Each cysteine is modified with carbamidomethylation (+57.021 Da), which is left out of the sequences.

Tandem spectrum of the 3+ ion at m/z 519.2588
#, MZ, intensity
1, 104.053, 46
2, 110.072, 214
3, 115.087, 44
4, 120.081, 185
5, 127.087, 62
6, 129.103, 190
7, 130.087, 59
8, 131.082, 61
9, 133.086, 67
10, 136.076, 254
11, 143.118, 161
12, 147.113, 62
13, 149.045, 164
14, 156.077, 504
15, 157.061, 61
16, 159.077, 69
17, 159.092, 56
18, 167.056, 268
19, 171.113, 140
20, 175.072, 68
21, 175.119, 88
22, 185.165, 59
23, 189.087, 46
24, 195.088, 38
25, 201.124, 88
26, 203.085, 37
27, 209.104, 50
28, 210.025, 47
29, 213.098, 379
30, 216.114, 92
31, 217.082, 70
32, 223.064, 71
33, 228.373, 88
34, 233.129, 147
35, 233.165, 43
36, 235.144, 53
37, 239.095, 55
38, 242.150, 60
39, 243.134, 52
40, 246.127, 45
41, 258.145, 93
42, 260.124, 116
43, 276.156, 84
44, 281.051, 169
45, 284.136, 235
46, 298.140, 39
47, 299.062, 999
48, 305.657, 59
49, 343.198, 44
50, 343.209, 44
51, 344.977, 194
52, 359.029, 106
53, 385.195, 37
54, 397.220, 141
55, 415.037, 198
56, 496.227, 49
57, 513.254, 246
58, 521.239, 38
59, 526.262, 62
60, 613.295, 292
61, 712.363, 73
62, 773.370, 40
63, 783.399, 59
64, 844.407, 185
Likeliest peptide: NNRQPYAVSELAGH
Estimated confidence: secure
Mods: none
Chemical formula: C66H102N22O22
Mass error: +0.4 ppm
Protein's organism: Mus musculus
Precursor neutral mass: 1554.755 Da
Residues whose order the peaks leave open: N1-R3
Fragment assignments: 110.072 = imm(H), 136.076 = imm(Y), 156.077 = y1, 195.088 = y2-H2O, 213.098 = y2, 242.150 = internal LAG, 258.145 = internal AVS, 284.136 = y3, 305.657 = b5++, 385.195 = b3, 397.220 = y4, 496.227 = b4-NH3, 513.254 = b4, 526.262 = y5, 613.295 = y6, 712.363 = y7, 773.370 = b6, 783.399 = y8, 844.407 = b7

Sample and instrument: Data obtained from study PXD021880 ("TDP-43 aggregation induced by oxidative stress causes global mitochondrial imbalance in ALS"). Organism: Mus musculus. Digestion protease: trypsin. Measured on Q Exactive HF. These are deconvoluted peaks, so an ion of higher charge, the precursor included, can appear at its 1+ m/z.